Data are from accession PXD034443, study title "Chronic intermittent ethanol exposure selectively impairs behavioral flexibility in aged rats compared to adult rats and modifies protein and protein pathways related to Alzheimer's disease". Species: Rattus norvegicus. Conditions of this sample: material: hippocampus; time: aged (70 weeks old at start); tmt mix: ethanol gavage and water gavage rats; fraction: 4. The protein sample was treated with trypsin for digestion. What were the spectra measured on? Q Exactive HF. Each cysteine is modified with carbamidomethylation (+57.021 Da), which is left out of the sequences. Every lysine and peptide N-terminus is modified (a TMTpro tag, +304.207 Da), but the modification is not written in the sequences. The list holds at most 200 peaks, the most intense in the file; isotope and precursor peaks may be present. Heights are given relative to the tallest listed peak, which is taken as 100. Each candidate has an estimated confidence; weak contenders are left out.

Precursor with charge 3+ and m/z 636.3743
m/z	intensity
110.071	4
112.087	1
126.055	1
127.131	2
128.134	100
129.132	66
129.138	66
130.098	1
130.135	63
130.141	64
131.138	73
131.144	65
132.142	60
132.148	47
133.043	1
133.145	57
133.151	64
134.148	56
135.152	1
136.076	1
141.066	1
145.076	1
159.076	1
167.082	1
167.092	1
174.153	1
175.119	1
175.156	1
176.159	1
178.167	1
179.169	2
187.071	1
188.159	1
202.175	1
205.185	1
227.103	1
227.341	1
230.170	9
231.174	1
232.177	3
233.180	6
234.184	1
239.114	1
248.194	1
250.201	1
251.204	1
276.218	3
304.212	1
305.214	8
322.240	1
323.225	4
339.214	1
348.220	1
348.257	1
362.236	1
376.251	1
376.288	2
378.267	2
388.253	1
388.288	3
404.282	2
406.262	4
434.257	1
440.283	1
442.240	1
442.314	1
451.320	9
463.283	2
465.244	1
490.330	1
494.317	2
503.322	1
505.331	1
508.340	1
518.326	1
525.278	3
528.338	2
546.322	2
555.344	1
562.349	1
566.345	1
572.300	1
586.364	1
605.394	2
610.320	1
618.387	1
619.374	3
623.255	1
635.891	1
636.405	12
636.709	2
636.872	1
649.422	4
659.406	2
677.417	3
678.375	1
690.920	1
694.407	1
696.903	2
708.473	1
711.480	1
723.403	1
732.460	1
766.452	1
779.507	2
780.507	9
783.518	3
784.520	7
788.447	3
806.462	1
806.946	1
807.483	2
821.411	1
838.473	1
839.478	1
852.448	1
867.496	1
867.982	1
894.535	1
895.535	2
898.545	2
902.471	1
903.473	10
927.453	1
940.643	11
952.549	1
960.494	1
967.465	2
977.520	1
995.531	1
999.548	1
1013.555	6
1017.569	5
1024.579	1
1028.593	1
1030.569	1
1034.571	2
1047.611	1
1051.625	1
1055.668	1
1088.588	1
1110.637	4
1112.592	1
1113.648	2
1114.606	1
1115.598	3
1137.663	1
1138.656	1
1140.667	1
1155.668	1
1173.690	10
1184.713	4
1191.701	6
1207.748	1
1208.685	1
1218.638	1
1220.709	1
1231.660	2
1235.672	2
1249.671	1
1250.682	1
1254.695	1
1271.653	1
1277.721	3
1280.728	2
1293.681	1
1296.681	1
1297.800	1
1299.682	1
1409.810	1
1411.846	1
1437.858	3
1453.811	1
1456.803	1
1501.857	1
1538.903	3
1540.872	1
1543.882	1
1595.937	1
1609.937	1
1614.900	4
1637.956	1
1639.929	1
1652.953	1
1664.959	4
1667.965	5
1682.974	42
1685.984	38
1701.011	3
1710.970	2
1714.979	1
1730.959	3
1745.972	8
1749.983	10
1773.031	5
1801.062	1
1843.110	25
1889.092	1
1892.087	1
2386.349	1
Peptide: TGM[Oxidation]LEDGKK (90%)
Modified residues: oxidation on M3
Mass error: -0.2 ppm
Matched intensity: 69%
Cleavages seen: 8 of 8
Specificity: one end was not made by the enzyme
Residues the ladder does not order: none
Annotated peaks: y1 451.320; y2²⁺ 442.314; y3 940.643; y4 1055.668; y4²⁺ 528.338; y5 1184.713; y6 1297.800; y8 1501.857; b1 406.262; b2 463.283; b3 610.320; b4 723.403; b5 852.448; b6 967.465; b8 1456.803; y8-CH4SO 1437.858; b3-CH4SO 546.322; b4-CH4SO 659.406; b5-CH4SO 788.447; b6-CH4SO 903.473; b7-CH4SO 960.494; a1 378.267; whole tag 305.214; tag reporter 127.131; tag reporter 128.134; tag reporter 129.132; tag reporter 129.138; tag reporter 130.135; tag reporter 130.141; tag reporter 131.138; tag reporter 131.144; tag reporter 132.142; tag reporter 132.148; tag reporter 133.145; tag reporter 133.151; tag reporter 134.148; tag reporter 135.152